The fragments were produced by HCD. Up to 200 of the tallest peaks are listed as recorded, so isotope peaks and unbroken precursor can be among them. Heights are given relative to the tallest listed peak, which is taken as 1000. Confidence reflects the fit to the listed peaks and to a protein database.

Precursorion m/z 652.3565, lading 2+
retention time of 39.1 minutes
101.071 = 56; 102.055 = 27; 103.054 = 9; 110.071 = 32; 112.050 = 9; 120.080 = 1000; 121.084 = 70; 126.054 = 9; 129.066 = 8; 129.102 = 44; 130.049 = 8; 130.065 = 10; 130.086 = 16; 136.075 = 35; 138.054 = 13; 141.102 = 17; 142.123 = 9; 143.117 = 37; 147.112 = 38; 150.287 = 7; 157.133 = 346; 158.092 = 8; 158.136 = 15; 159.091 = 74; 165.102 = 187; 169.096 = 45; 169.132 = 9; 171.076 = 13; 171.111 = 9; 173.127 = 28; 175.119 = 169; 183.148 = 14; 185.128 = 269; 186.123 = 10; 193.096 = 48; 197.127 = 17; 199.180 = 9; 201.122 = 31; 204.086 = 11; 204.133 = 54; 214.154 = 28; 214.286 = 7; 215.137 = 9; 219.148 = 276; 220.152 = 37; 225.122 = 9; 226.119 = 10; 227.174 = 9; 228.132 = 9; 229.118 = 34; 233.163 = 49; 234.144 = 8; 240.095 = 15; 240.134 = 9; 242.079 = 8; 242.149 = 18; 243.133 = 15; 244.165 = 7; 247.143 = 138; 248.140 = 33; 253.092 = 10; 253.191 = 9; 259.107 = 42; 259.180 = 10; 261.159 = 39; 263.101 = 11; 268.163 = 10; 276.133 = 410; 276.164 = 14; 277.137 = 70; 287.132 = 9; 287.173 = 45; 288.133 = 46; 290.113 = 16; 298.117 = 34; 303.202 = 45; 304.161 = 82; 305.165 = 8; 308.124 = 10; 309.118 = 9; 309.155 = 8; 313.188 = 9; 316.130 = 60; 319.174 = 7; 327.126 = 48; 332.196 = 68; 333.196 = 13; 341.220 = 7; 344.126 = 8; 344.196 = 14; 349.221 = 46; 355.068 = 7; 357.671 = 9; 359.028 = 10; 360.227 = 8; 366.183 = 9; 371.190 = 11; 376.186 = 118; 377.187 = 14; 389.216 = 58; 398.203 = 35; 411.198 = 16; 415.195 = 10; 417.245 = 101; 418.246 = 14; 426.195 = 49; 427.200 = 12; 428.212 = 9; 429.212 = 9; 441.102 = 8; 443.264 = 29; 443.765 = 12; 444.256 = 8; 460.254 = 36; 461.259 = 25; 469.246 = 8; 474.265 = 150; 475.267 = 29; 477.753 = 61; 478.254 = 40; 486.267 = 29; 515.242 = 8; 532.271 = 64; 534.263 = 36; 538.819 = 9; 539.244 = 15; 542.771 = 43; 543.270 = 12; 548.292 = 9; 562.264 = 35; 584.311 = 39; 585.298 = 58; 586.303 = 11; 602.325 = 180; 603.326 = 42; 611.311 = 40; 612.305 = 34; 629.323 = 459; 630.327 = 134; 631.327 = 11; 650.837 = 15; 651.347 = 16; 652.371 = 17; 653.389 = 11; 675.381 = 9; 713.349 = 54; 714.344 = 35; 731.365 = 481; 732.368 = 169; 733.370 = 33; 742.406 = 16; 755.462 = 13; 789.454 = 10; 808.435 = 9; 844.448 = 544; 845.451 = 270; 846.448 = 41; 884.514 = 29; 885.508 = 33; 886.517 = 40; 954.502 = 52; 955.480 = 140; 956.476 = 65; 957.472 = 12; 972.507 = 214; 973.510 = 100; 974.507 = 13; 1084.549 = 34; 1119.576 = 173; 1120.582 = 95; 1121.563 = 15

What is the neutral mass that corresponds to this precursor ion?
1302.698 Da. Working: subtract the proton mass 1.00728 from the m/z, then multiply by 2.

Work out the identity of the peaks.
| m/z | ion |
|---|---|
| 175.119 | y1 |
| 304.161 | y2 |
| 417.245 | y3 |
| 474.265 | y4 |
| 602.325 | y5 |
| 731.365 | y6 |
| 366.183 | y6²⁺ |
| 844.448 | y7 |
| 972.507 | y8 |
| 1119.576 | y9 |
| 185.128 | b2 |
| 332.196 | b3 |
| 460.254 | b4 |
| 158.092 | y1-NH3 |
| 287.132 | y2-NH3 |
| 584.311 | y5-H2O |
| 585.298 | y5-NH3 |
| 713.349 | y6-H2O |
| 714.344 | y6-NH3 |
| 357.671 | y6-NH3²⁺ |
| 954.502 | y8-H2O |
| 955.480 | y8-NH3 |
| 477.753 | y8-H2O²⁺ |
| 157.133 | a2 |
| 143.117 | int. GI-CO |
| 171.111 | int. GI |
| 214.154 | int. QI-CO |
| 215.137 | int. IE-CO |
| 225.122 | int. IE-H2O |
| 233.163 | int. LF-CO |
| 242.149 | int. QI |
| 243.133 | int. IE |
| 248.140 | int. FQ-CO |
| 261.159 | int. LF |
| 276.133 | int. FQ |
| 371.190 | int. QIE |
| 389.216 | int. LFQ |
| 428.212 | int. IEQG |
| 101.071 | Q immonium |
| 102.055 | E immonium |
| 120.080 | F immonium |
| 121.084 | F immonium+i |
| 158.136 | a2+i |
| 277.137 | int. FQ+i |
| 305.165 | y2+i |
| 333.196 | b3+i |
| 418.246 | y3+i |
| 475.267 | y4+i |
| 478.254 | y8-H2O²⁺+i |
| 586.303 | y5-NH3+i |
| 603.326 | y5+i |
| 732.368 | y6+i |
| 733.370 | y6+2i |
| 845.451 | y7+i |
| 846.448 | y7+2i |
| 956.476 | y8-NH3+i |
| 957.472 | y8-NH3+2i |
| 973.510 | y8+i |
| 974.507 | y8+2i |
| 1120.582 | y9+i |

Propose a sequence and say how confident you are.
1. ALFQIEQGIER | 90%

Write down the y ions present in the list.
y1, y2, y3, y4, y5, y6, y7, y8 and y9.

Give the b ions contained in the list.
b2, b3 and b4.